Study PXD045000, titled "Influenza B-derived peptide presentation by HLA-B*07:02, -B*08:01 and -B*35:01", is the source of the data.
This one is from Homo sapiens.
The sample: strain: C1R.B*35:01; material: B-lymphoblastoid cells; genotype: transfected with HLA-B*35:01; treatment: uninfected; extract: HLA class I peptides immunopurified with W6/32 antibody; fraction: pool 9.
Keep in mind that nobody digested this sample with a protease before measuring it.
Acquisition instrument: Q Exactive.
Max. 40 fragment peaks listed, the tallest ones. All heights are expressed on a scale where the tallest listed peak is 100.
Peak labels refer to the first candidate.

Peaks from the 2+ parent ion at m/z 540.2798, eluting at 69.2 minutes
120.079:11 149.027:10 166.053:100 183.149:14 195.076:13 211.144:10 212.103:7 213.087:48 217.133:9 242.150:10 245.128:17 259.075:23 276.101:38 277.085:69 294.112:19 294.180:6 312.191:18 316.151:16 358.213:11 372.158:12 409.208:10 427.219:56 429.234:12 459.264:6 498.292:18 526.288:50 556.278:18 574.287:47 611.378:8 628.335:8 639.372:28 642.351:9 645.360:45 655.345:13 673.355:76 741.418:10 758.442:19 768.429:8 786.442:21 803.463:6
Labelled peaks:
y1+ 166.05
y2+ 294.11
b2+ 245.13
b3+ 358.21
b4+ 459.26
b5+ 574.29
b6+ 673.36
b7+ 786.44
y2-H2O+ 276.10
y2-NH3+ 277.09
b5-H2O+ 556.28
b6-H2O+ 655.35
b7-H2O+ 768.43
a2+ 217.13
a6+ 645.36
a7+ 758.44
internal PI-CO 183.15
internal PI 211.14
internal LQ 242.15
internal PIT-H2O 294.18
internal PIT 312.19
internal TDV 316.15
internal PITD 427.22
internal ITDV 429.23
internal PITDV 526.29
internal PITDVL 639.37
Imm-F 120.08
What it could be:
  FPITDVLQM[Oxidation], probability 0.99
Modifications: oxidation on M9
Monoisotopic mass: 1078.5369 Da
Bonds covered: 7 of 8
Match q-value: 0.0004
From protein: Activating signal cointegrator 1 complex subunit 3 (ASCC3, Q8N3C0)
Residues the ladder does not order: F1-P2